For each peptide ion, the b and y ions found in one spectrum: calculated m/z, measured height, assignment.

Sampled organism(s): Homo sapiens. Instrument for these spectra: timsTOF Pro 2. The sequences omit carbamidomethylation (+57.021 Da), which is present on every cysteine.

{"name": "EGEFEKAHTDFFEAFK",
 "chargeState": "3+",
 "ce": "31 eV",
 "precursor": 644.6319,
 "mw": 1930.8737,
 "mass_to_charge": [294.181, 316.114, 365.218, 394.703, 494.261, 592.225, 606.788, 641.329, 670.835, 719.817, 735.357, 784.339, 788.398, 791.357, 808.891, 819.857, 873.412, 901.923, 903.425, 1004.472, 1141.531, 1212.568, 1291.559],
 "RelativeIntensity": [50, 81, 28, 100, 38, 46, 12, 68, 23, 69, 66, 10, 28, 35, 11, 33, 15, 41, 23, 10, 21, 10, 47],
 "ann": ["y2", "b3", "y3", "y6++", "y4", "b5", "y10++", "y5", "y11++", "b12++", "y12++", "b13++", "y6", "b7", "y13++", "b14++", "y14++", "y15++", "y7", "y8", "y9", "y10", "b11"]}

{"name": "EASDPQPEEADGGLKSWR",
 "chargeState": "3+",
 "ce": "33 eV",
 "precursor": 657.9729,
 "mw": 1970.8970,
 "mass_to_charge": [288.119, 361.198, 402.230, 403.146, 448.230, 459.743, 495.262, 500.199, 559.783, 576.325, 624.304, 628.257, 672.831, 689.409, 736.860, 746.431, 785.386, 803.452, 842.900, 886.416, 918.479, 921.935, 989.516, 1118.559, 1247.601, 1344.654, 1472.713],
 "RelativeIntensity": [19, 11, 14, 39, 32, 23, 44, 20, 19, 47, 19, 22, 100, 14, 5, 19, 5, 38, 15, 23, 33, 22, 18, 17, 26, 22, 4],
 "ann": ["b3", "y2", "y7++", "b4", "y3", "y8++", "y9++", "b5", "y10++", "y4", "y11++", "b6", "y12++", "y5", "y13++", "y6", "y14++", "y7", "y15++", "y16++", "y8", "y17++", "y9", "y10", "y11", "y12", "y13"]}

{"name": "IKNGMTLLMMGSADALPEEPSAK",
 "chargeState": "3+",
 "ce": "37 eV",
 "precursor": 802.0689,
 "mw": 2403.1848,
 "mass_to_charge": [379.190, 379.715, 402.235, 413.251, 435.732, 436.257, 531.277, 544.291, 567.298, 636.309, 645.339, 660.320, 732.356, 757.373, 758.423, 767.350, 870.457, 871.507, 937.465, 941.494, 1001.986, 1002.547, 1050.512, 1056.521, 1127.558, 1190.609, 1214.590, 1271.611, 1277.641, 1348.679, 1402.652, 1534.743, 1646.776],
 "RelativeIntensity": [87, 30, 46, 42, 13, 58, 26, 21, 46, 6, 19, 25, 42, 100, 23, 16, 23, 18, 25, 25, 8, 6, 8, 28, 7, 7, 7, 7, 6, 14, 16, 13, 9],
 "ann": ["y7++", "b7++", "y4", "b4", "y8++", "b8++", "y5", "b5", "b10++", "y13++", "b6", "y6", "b14++", "y7", "b7", "y15++", "y8", "b8", "b18++", "y9", "b19++", "b9", "b20++", "y10", "y11", "b11", "y12", "y13", "b12", "b13", "y14", "b15", "y16"]}

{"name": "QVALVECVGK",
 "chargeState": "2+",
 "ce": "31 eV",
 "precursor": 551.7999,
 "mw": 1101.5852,
 "mass_to_charge": [228.134, 303.203, 412.255, 463.233, 511.324, 592.276, 691.344, 804.428, 875.466, 974.534],
 "RelativeIntensity": [68, 19, 37, 95, 19, 81, 100, 22, 88, 39],
 "ann": ["b2", "y3", "b4", "y4", "b5", "y5", "y6", "y7", "y8", "y9"]}

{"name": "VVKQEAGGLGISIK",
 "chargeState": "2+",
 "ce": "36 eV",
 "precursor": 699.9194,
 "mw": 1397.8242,
 "mass_to_charge": [327.239, 347.229, 455.298, 460.313, 517.334, 584.340, 630.419, 655.377, 687.440, 744.461, 815.499, 939.526, 944.541, 1072.600, 1139.642, 1200.695],
 "RelativeIntensity": [26, 100, 80, 66, 76, 25, 24, 13, 34, 38, 76, 9, 46, 37, 33, 44],
 "ann": ["b3", "y3", "b4", "y4", "y5", "b5", "y6", "b6", "y7", "y8", "y9", "b10", "y10", "y11", "b12", "y12"]}

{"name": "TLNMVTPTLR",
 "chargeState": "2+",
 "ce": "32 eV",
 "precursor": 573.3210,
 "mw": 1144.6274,
 "mass_to_charge": [329.182, 389.251, 486.303, 587.351, 686.420, 817.460, 931.503],
 "RelativeIntensity": [12, 88, 40, 59, 35, 100, 65],
 "ann": ["b3", "y3", "y4", "y5", "y6", "y7", "y8"]}

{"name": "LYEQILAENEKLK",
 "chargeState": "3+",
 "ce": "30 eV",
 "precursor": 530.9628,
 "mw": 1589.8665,
 "mass_to_charge": [277.155, 388.292, 534.256, 631.377, 760.420, 760.424, 831.457, 831.461, 944.541],
 "RelativeIntensity": [40, 49, 62, 85, 34, 31, 21, 40, 100],
 "ann": ["b2", "y3", "b4", "y5", "y6", "b6", "y7", "b7", "y8"]}

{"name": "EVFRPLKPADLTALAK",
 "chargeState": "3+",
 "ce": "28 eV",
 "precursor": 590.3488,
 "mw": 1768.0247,
 "mass_to_charge": [331.234, 450.263, 484.290, 503.319, 514.311, 532.288, 577.322, 616.403, 731.430, 742.425, 770.964, 802.467, 820.498, 870.520, 899.520, 1237.751, 1266.720],
 "RelativeIntensity": [79, 100, 13, 33, 33, 73, 47, 32, 73, 40, 32, 51, 42, 83, 14, 15, 38],
 "ann": ["y3", "y9++", "b8++", "y5", "y10++", "b4", "b10++", "y6", "y7", "b6", "y14++", "y8", "y15++", "b7", "y9", "y12", "b11"]}